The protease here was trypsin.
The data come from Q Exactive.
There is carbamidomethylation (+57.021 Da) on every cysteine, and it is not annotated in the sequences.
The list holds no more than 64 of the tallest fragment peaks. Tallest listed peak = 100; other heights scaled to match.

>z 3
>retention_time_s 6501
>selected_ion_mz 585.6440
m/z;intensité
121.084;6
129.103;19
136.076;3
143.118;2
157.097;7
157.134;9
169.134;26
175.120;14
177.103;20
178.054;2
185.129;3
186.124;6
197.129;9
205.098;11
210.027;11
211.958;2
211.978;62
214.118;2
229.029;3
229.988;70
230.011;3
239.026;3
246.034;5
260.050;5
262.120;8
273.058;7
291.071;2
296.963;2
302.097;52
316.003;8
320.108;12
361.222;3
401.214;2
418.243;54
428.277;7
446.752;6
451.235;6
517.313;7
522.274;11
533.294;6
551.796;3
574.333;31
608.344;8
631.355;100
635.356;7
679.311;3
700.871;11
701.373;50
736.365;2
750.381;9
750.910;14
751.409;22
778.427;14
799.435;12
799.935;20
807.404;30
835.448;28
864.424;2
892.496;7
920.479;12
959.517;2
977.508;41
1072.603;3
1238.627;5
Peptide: AIEHALDGLGFGGVGSVR [0.99]
PTMs: none; Elemental formula: C77H123N23O24; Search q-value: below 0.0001
Ions assigned: y(1) +R (175.120) | y(3) +SV (361.222) | y(4) +G (418.243) | y(5) +V (517.313) | y(6) +G (574.333) | y(7) +G (631.355) | y(8) +F (778.427) | y(9) +G (835.448) | b(2) +AI (185.129) | b(4) +EH (451.235) | b(5) +A (522.274) | b(6) +L (635.356) | b(7) +D (750.381) | b(8) +G (807.404) | b(9) +L (920.479) | b(10) +G (977.508) | b(13) +FGG (1238.627) | y(4)-NH3 (401.214) | y(12)-H2O^2 (551.796) | a(2) (157.134) | a(9) (892.496) | int GV-CO (129.103) | int GV (157.097) | int GF-CO (177.103) | int GF (205.098) | int GGV (214.118) | int GFG (262.120)